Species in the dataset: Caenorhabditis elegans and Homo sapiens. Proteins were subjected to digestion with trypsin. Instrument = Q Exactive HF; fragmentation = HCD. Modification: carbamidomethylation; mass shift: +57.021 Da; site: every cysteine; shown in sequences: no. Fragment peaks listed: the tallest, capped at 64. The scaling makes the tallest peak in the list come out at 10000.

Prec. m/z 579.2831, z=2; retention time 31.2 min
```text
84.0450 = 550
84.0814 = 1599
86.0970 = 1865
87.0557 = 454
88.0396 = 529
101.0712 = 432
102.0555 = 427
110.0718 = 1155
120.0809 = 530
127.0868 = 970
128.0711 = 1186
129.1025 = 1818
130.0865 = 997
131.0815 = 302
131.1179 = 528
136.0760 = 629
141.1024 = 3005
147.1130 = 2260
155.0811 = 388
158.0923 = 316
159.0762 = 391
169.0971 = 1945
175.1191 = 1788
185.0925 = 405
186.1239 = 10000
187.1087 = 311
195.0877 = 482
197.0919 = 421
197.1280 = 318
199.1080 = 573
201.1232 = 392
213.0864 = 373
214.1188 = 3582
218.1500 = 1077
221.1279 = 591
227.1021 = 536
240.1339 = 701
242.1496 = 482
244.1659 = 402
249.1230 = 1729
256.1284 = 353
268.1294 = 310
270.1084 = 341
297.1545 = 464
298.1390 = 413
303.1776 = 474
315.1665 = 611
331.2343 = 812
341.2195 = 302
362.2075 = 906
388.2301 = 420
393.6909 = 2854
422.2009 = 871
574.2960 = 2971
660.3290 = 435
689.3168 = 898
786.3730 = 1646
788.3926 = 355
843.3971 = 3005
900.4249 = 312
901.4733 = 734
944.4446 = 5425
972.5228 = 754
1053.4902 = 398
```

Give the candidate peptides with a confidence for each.
NVTGPDGENVR
P(correct): 0.99

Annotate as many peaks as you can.
Imm-E-H2O = 84.05, a1 = 87.06, Imm-D = 88.04, Imm-E = 102.06, internal GP-CO = 127.09, internal TG-CO = 131.08, internal GP = 155.08, y1-NH3 = 158.09, internal TG = 159.08, y1 = 175.12, internal PD-CO = 185.09, a2 = 186.12, b2-NH3 = 197.09, internal VT = 201.12, internal PD = 213.09, b2 = 214.12, internal TGP = 256.13, internal GPD = 270.11, b3-H2O = 297.15, b3-NH3 = 298.14, b3 = 315.17, y3 = 388.23, y7(2+) = 393.69, y8(2+) = 422.20, y5 = 574.30, y6 = 689.32, y7 = 786.37, y8 = 843.40, y9 = 944.44